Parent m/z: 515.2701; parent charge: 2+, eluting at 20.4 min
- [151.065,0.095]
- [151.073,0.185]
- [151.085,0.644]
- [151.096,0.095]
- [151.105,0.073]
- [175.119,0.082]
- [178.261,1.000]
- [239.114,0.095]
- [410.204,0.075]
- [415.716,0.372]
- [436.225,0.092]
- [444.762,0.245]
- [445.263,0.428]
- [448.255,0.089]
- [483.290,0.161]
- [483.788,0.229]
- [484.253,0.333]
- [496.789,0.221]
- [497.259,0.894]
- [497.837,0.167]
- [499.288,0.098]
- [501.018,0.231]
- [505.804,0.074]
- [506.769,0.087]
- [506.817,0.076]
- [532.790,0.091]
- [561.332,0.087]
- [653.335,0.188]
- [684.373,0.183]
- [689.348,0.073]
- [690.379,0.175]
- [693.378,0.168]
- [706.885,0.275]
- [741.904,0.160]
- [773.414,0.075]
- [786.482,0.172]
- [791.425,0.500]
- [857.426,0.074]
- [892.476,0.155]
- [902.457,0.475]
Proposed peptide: HTTEISVSR
Assignment confidence: 0.90
Error: +0.6 ppm
Explained intensity: 14%
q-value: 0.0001
Protein match: Dystrobrevin beta (DTNB, O60941)
Residues: 72-80
Interpreted peaks: 791.425 y7, 690.379 y6, 892.476 y8, 239.114 b2, 448.255 y4, 561.332 y5, 175.119 y1, 773.414 y7-18

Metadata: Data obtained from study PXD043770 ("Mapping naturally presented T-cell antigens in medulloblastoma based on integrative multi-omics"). Sample origin: Homo sapiens. The sample: material: brain tumor tissue; clinical group: medulloblastoma; extract: HLA class I immunoprecipitation (W6/32). The peptides were analyzed without enzymatic digestion. Setup: Orbitrap Fusion Lumos, CID.